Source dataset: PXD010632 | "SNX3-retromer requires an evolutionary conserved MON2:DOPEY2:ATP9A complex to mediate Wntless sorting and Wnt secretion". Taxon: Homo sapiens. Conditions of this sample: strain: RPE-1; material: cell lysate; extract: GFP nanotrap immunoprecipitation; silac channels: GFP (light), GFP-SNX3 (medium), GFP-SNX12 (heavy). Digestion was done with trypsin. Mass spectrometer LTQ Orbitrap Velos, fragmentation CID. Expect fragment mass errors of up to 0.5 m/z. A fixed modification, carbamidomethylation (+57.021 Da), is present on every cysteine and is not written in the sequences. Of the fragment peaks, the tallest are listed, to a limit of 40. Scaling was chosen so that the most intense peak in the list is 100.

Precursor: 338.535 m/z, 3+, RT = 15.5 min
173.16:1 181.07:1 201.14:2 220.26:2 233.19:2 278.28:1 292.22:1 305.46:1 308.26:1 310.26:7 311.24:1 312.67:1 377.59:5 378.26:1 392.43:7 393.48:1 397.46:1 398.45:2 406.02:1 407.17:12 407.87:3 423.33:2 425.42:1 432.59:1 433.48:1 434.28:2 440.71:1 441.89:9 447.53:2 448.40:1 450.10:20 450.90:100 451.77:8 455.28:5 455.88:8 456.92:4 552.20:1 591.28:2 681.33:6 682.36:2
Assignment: LSK[+4.0251]EEIER[+6.0201]
Assignment confidence: very strong, 99%
Runners-up: none
Matched intensity: 60%
Neutral mass: 1012.583 Da
Order taken from the database: E7-R8
Assigned peaks: {"y2+": 310.26, "y3+": 423.33, "y5+": 681.33, "y6++": 407.17, "y7++": 450.90, "y6-H2O++": 398.45, "y7-H2O++": 441.89, "y5+ isotope": 682.36}